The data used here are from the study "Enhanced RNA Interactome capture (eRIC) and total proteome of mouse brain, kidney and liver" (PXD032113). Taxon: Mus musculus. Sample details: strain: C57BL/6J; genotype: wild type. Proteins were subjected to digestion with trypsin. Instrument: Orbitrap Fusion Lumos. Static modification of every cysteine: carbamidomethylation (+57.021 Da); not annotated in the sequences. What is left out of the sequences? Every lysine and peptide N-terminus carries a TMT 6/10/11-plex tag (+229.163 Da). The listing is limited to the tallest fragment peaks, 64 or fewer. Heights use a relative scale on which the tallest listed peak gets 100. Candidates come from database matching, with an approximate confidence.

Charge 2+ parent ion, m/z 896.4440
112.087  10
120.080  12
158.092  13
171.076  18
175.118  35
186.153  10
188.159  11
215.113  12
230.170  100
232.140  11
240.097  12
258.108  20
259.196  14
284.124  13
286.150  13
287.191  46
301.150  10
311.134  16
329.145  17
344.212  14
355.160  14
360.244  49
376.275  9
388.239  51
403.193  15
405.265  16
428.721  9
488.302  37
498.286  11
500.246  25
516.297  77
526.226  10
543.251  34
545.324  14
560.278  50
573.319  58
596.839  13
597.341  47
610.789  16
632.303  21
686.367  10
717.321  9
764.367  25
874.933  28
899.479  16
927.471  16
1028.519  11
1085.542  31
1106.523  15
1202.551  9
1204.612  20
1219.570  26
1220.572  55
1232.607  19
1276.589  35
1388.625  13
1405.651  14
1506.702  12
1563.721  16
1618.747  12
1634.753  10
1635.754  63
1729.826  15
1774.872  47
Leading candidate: GTQGP(ox)P(ox)GATGFP(ox)GSAGR, moderate
Peak labels: 175.118 [y1]; 232.140 [y2]; 560.278 [y6]; 764.367 [y8]; 1106.523 [y12]; 1219.570 [y13]; 1276.589 [y14]; 287.191 [b1]; 388.239 [b2]; 516.297 [b3]; 573.319 [b4]; 686.367 [b5]; 927.471 [b8]; 1028.519 [b9]; 1085.542 [b10]; 1232.607 [b11]; 158.092 [y1-NH3]; 215.113 [y2-NH3]; 286.150 [y3-NH3]; 543.251 [y6-NH3]; 1202.551 [y13-NH3]; 498.286 [b3-H2O]; 259.196 [a1]; 360.244 [a2]; 488.302 [a3]; 545.324 [a4]; 899.479 [a8]; 1204.612 [a11]; 171.076 [internal-GP(ox)]; 240.097 [internal-P(ox)GS-H2O]; 258.108 [internal-P(ox)GS]; 284.124 [internal-GP(ox)P(ox)]; 329.145 [internal-P(ox)GSA]; 355.160 [internal-P(ox)P(ox)GA]; 112.087 [immonium R-NH3]; 120.080 [immonium F]; 230.170 [intact tag]